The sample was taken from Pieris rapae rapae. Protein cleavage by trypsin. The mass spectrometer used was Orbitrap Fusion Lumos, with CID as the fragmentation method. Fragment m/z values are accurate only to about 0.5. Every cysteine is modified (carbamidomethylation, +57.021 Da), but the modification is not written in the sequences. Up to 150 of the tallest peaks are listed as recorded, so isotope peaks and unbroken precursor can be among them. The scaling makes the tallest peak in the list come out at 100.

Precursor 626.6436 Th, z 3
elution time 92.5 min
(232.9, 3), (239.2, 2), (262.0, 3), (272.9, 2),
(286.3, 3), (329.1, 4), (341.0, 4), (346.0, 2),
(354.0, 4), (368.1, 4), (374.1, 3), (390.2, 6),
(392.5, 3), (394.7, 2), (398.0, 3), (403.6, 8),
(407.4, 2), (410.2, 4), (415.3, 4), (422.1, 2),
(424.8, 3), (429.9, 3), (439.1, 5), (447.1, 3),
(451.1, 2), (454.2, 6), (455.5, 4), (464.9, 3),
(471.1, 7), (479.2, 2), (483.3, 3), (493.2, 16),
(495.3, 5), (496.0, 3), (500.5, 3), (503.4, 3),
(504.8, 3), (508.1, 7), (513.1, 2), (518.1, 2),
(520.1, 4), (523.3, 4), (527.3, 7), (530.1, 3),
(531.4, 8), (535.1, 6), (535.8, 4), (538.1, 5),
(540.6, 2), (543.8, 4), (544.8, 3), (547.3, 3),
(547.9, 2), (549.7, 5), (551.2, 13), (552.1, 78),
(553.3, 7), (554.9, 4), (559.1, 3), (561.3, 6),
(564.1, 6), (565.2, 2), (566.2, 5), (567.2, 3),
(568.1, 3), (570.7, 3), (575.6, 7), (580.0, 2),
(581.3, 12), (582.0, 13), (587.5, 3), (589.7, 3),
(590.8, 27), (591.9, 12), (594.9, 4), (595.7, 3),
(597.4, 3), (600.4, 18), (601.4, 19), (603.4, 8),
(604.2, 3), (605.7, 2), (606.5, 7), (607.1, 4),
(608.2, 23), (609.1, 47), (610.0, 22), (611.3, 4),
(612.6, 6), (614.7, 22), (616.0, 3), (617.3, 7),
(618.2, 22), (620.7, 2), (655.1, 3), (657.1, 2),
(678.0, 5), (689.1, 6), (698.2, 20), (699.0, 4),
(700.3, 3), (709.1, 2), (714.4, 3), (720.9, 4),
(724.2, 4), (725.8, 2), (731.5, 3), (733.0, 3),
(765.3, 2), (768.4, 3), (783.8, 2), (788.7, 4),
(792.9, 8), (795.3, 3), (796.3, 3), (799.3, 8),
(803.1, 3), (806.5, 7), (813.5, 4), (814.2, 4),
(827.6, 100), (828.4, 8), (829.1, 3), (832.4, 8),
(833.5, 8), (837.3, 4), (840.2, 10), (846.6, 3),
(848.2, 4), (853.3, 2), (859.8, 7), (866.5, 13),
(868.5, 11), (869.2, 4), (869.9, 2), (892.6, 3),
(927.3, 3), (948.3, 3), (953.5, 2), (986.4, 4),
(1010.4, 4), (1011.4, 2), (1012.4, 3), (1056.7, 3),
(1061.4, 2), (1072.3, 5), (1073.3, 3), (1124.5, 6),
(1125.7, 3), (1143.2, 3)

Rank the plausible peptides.
AAAEAAHLASWTFQEFK
How sure: confident

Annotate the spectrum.
403.6: b9(2+), 493.2: y7(2+), 531.4: b11-H2O(2+), 551.2: y4, 582.0: b12-H2O(2+), 590.8: b12(2+), 698.2: y5, 799.3: y6, 866.5: b16(2+), 868.5: y15(2+)

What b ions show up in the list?
b9, b12 and b16.

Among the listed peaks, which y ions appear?
y4, y5, y6, y7 and y15.

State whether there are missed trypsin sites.
Zero.

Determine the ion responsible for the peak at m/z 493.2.
The annotation at m/z 493.2 is y7(2+), which stands for the last 7 residues (WTFQEFK), charge 2+.